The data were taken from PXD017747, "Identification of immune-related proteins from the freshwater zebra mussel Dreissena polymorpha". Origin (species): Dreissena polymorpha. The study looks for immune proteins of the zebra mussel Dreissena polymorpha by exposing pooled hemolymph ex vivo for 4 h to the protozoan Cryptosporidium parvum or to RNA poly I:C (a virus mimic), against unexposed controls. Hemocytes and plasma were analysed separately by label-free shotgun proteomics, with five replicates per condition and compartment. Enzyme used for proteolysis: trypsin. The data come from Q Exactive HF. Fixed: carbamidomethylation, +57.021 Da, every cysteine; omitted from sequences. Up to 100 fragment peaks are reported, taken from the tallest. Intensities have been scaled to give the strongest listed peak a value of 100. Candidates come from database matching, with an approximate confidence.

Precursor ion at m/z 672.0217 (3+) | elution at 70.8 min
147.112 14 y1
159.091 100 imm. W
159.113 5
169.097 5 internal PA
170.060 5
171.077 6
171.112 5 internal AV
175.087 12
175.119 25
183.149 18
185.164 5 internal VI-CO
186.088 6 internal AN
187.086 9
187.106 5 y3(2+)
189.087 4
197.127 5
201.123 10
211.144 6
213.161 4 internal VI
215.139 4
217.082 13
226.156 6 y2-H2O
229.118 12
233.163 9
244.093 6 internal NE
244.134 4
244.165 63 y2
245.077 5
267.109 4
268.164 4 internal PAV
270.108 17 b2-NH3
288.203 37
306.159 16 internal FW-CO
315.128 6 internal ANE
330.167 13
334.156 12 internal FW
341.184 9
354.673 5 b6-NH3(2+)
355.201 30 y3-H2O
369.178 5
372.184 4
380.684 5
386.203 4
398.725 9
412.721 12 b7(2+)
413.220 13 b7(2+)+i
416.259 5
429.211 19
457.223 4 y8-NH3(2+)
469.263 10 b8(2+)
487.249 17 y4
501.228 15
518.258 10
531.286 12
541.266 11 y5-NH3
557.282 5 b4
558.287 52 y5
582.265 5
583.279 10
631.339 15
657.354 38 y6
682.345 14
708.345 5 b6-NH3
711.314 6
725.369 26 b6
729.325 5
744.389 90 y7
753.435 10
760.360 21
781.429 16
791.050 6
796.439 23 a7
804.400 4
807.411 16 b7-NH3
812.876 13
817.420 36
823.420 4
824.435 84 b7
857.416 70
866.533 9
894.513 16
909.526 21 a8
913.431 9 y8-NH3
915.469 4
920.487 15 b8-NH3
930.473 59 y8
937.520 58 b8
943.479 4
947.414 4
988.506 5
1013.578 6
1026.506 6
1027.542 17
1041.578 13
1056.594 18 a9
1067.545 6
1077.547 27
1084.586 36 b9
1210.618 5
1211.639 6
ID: DK(+43.01)NRPAVIFWSVANEPK
ID confidence: good, 90%
Mods: carbamylation on K2; Molecular formula: C91H140N26O26; Monoisotopic mass: 2013.0432 Da; Error: +0.0 ppm; Explained intensity: 58%; Bonds covered: 12 of 16; Protein: Beta-glucuronidase (DPMN_007002, A0A9D4MWH5); Residues: 437-453; Observed mass: 2013.043 Da; Stretches of unproven order: D1-R4, P5-A6